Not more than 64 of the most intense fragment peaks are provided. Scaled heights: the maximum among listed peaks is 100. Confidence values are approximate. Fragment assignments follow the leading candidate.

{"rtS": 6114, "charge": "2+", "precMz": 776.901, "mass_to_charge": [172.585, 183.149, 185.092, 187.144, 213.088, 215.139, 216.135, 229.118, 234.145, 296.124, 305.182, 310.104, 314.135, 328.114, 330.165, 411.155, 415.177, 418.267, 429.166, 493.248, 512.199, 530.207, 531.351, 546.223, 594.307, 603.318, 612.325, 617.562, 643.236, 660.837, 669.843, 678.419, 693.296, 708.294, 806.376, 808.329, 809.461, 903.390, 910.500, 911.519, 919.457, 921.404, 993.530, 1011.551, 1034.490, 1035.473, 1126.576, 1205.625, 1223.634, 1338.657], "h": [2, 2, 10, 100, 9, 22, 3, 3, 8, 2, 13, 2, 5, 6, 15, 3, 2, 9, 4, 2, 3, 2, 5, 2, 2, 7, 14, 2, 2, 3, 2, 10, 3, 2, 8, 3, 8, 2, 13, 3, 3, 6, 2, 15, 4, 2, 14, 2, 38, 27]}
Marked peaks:
234.15	y(2)
305.18	y(3)
418.27	y(4)
531.35	y(5)
678.42	y(6)
809.46	y(7)
910.50	y(8)
1011.55	y(9)
1126.58	y(10)
1223.63	y(11)
612.33	y(11)²⁺
1338.66	y(12)
669.84	y(12)²⁺
215.14	b(2)
330.17	b(3)
216.14	y(2)-H2O
993.53	y(9)-H2O
1205.63	y(11)-H2O
603.32	y(11)-H2O²⁺
660.84	y(12)-H2O²⁺
187.14	a(2)
185.09	int. DP-CO
213.09	int. DP
229.12	int. ID
296.12	int. PDT-H2O
314.14	int. PDT
328.11	int. DPD
493.25	int. TMFL
546.22	int. PDTTM
693.30	int. PDTTMF
Assignment: TIDPDTTMFLIASK (very strong)
Molecular formula: C69H113N15O23S; Calculated mass: 1551.7854 Da; Share of listed intensity explained: 87%; Backbone bonds with an ion: 11 of 13; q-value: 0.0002; Protein match: Glucose-6-phosphate isomerase (RvY_08128-1, A0A1D1VAG9); Protein's organism: Ramazzottius varieornatus; Order not shown by the fragments: T1-I2, S13-K14

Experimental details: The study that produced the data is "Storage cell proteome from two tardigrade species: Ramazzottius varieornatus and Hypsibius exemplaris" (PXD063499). Organisms in this study: Ramazzottius varieornatus and Hypsibius exemplaris. Recorded for this sample: material: storage cells; treatment: starved 48 h. The proteins underwent trypsin digestion. Note that the data were acquired on Orbitrap Exploris 480 with HCD fragmentation.